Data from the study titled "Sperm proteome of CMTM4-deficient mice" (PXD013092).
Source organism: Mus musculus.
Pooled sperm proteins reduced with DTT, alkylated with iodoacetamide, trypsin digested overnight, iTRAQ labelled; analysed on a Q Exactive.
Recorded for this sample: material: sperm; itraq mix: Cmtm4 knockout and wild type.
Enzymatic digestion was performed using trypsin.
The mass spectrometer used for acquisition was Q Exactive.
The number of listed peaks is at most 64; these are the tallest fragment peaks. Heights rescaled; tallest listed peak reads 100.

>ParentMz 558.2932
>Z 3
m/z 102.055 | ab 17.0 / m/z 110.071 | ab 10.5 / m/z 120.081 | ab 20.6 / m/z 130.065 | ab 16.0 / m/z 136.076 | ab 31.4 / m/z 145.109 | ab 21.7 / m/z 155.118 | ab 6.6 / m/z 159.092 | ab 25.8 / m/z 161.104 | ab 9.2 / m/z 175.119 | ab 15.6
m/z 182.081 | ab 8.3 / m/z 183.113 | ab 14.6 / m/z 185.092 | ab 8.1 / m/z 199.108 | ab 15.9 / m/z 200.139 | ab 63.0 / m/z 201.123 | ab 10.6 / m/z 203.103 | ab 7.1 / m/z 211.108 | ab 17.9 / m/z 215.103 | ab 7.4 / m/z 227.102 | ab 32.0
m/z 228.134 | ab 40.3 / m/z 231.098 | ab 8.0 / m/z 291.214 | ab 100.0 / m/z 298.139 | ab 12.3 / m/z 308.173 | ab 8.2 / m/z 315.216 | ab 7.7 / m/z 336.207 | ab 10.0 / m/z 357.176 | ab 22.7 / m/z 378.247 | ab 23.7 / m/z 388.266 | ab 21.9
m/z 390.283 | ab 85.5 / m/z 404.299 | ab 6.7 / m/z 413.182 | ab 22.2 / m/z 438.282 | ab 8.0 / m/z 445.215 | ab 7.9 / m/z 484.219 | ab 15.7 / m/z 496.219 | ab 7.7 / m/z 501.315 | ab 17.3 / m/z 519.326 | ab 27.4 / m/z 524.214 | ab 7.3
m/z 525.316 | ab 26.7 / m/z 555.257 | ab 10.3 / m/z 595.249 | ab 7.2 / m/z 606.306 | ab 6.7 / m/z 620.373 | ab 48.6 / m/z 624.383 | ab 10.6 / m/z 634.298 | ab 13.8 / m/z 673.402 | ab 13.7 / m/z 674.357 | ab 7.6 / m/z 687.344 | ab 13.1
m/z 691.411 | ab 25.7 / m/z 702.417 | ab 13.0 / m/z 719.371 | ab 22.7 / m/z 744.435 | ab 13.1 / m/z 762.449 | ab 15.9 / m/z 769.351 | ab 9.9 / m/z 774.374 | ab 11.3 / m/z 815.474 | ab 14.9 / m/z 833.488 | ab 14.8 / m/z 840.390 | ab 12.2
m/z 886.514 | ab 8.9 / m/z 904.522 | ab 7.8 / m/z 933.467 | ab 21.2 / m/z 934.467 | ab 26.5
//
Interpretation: NLEPEWAAAATEVK(+144.10) (confident)
Monoisotopic mass: 1671.8590 Da
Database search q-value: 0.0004
From protein: Protein disulfide-isomerase A6 (Pdia6, Q922R8)
Taxon: Mus musculus
Identified fragments: Imm-E at 102.055, intact tag at 145.109, Imm-W at 159.092, internal-EP-CO at 199.108, a2 at 200.139, internal-TE-CO at 203.103, b2-NH3 at 211.108, internal-EP at 227.102, b2 at 228.134, internal-TE at 231.098, y1 at 291.214, b3 at 357.176, y2 at 390.283, internal-PEW at 413.182, internal-PEWA at 484.219, y3-H2O at 501.315, y3 at 519.326, internal-PEWAA at 555.257, y4 at 620.373, y5-H2O at 673.402, y5 at 691.411, y6-H2O at 744.435, y6 at 762.449, b6 at 769.351, y7-H2O at 815.474, y7 at 833.488, b7 at 840.390, y8-H2O at 886.514, y8 at 904.522